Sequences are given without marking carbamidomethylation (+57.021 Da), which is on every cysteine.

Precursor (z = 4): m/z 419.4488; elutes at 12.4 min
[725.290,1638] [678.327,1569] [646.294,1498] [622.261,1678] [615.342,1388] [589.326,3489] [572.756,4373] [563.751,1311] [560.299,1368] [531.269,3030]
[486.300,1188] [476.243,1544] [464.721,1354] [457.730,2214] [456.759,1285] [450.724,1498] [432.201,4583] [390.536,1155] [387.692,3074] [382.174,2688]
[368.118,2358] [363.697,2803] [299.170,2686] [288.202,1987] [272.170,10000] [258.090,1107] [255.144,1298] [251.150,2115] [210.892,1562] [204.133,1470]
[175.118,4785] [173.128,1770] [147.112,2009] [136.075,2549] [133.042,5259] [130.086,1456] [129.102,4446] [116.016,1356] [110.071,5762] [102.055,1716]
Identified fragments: 175.12 -> y(1) +R; 272.17 -> y(2) +P; 432.20 -> y(3) +C; 531.27 -> y(4) +V; 646.29 -> y(5) +D; 368.12 -> b(3) +DDH; 464.72 -> b(8)^2; 572.76 -> b(10)^2 +TD; 382.17 -> b(10)^3; 255.14 -> y(2)-17; 563.75 -> b(10)-18^2; 258.09 -> int(CP); 110.07 -> immonium H; 133.04 -> immonium C(cam)
First choice: DDHVARPHTDVCPR
Certainty: 0.99
Modifications: only the fixed ones
Elemental formula: C68H107N25O23S
Calculated mass: 1673.7692 Da
Backbone bonds with an ion: 7 of 13
Protein match: Cysteine and glycine-rich protein 1-like (LOC116306377, A0A6P8IYN5)
Location: 5-18
Termini: one end was not made by the enzyme
Stretches of unproven order: D1-H3, V4-H8

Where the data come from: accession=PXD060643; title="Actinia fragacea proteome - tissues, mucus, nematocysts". The sample material stems from Actinia fragacea. The proteins underwent trypsin digestion. Mass spectrometer used: Q Exactive HF.